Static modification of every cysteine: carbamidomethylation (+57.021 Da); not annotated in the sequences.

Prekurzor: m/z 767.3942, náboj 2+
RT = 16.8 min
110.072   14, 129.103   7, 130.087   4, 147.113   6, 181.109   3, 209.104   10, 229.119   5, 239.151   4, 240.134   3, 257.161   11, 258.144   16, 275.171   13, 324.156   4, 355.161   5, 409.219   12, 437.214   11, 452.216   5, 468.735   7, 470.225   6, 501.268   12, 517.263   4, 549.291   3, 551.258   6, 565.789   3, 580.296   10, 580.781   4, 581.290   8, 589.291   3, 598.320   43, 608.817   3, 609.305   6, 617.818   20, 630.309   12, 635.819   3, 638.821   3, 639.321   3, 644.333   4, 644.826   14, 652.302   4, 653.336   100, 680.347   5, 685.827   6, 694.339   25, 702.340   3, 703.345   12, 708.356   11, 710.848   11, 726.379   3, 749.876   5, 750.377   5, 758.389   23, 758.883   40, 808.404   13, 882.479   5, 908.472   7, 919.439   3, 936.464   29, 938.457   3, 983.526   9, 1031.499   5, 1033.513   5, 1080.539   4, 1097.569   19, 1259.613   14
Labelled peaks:
653.336  y11++
598.320  y5
758.883  precursor-NH3++
936.464  b8
694.339  b12++
758.389  precursor-H2O++
617.818  y10++
1097.569  y9
258.144  y2-NH3
644.826  y11-NH3++
1259.613  b11
110.072  H immonium
275.171  y2
808.404  b7
409.219  a4
501.268  y4
630.309  b11++
710.848  y12++
437.214  b4
257.161  y2-H2O
209.104  int(AH)
983.526  y8
581.290  y5-NH3
468.735  b8++
129.103  y1-H2O
908.472  a8
147.113  y1
551.258  b5
685.827  b12-NH3++
609.305  y10-NH3++
355.161  int(PEQ)
229.119  b2
882.479  y7
1033.513  b9
452.216  int(QPPE)
644.333  y11-H2O++
517.263  b9++
652.302  b6
1080.539  y9-NH3
130.087  y1-NH3
324.156  int(PPE)
702.340  y12-NH3++
608.817  y10-H2O++
549.291  y9++
919.439  b8-NH3
181.109  int(AH-CO)
565.789  b10++
726.379  y6
First choice: IDAHNTRQPPEQK [99%]
Mods: none
Formula: C64H104N22O22
Calculated monoisotopic mass: 1532.7696 Da
Mass error: +2.8 ppm
Explained intensity: 87%
Backbone bonds with an ion: 12 of 12
Organism: Homo sapiens
Measured neutral mass: 1532.774 Da

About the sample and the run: The biological material was derived from Homo sapiens. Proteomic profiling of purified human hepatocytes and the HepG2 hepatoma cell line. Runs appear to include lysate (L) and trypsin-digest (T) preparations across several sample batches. Experimental condition: method: Q Exactive, LC-MS/MS. Digestion was done with trypsin. These are HCD spectra.